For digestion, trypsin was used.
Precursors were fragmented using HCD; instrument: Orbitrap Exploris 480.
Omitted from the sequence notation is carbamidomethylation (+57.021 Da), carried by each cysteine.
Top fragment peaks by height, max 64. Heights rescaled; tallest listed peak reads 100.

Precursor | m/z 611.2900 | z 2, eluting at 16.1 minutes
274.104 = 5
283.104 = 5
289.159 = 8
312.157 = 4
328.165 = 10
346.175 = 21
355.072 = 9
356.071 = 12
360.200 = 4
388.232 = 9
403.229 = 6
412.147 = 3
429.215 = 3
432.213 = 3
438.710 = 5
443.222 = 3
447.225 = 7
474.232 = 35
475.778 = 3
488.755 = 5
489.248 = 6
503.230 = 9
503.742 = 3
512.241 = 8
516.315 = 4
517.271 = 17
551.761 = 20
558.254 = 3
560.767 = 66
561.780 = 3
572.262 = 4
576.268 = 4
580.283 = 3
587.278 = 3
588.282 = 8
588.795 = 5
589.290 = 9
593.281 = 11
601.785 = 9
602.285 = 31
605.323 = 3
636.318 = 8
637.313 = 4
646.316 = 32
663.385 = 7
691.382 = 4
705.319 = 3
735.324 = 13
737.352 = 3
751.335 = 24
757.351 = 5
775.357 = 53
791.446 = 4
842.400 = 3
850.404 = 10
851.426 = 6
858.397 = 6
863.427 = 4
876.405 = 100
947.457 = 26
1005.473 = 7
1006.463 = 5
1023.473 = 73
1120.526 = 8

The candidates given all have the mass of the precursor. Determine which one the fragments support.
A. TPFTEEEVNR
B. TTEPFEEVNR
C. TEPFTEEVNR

Result: A, TPFTEEEVNR.

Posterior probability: 99%
Peak labels: 289.159 -> y2, 388.232 -> y3, 517.271 -> y4, 646.316 -> y5, 775.357 -> y6, 876.405 -> y7, 438.710 -> y7(2+), 1023.473 -> y8, 512.241 -> y8(2+), 1120.526 -> y9, 560.767 -> y9(2+), 346.175 -> b3, 447.225 -> b4, 576.268 -> b5, 705.319 -> b6, 757.351 -> y6-18, 858.397 -> y7-18, 1005.473 -> y8-18, 503.230 -> y8-18(2+), 551.761 -> y9-18(2+), 328.165 -> b3-18, 429.215 -> b4-18, 558.254 -> b5-18, 602.285 -> prec-18(2+)